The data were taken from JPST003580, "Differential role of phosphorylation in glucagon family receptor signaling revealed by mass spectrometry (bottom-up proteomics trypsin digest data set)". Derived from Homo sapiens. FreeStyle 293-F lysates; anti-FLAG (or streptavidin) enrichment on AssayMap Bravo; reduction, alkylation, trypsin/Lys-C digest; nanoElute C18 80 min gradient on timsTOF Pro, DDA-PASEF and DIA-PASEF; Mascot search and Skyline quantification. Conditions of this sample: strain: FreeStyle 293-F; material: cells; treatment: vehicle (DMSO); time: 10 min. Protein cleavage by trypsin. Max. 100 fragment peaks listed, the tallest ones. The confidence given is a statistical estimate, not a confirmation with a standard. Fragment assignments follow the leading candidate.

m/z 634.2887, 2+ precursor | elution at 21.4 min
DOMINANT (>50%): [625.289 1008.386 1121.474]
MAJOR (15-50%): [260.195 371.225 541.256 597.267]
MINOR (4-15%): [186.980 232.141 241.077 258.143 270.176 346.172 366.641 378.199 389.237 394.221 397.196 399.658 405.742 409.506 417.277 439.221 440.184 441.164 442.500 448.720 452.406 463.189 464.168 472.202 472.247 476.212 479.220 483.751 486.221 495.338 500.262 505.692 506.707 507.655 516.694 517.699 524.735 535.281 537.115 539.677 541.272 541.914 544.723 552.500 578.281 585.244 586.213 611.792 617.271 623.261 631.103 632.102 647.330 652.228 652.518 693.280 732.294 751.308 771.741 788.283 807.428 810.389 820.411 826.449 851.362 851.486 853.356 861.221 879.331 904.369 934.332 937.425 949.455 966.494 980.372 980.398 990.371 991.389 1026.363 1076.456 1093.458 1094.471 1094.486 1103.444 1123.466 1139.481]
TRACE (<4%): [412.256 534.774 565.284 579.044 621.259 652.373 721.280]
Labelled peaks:
y2 260.195
y3 389.237
y5 647.330
y6 810.389
y7 966.494
y7++ 483.751
y8++ 541.256
b4 621.259
b6 879.331
b6++ 440.184
b7 1008.386
b8 1121.474
y3-H2O 371.225
y4-H2O 500.262
y7-NH3 949.455
b5-H2O 732.294
b7-H2O 990.371
b8-H2O 1103.444
a7 980.398
p-H2O++ 625.289
Proposed sequence: (cam)-EDRYEEEIK
Reliability: tentative, 60%
Competing matches: E(cam)DRYEEEIK - doubtful, 30%; something unlisted - doubtful, 10%
Organism: Homo sapiens | Observed mass: 1266.563 Da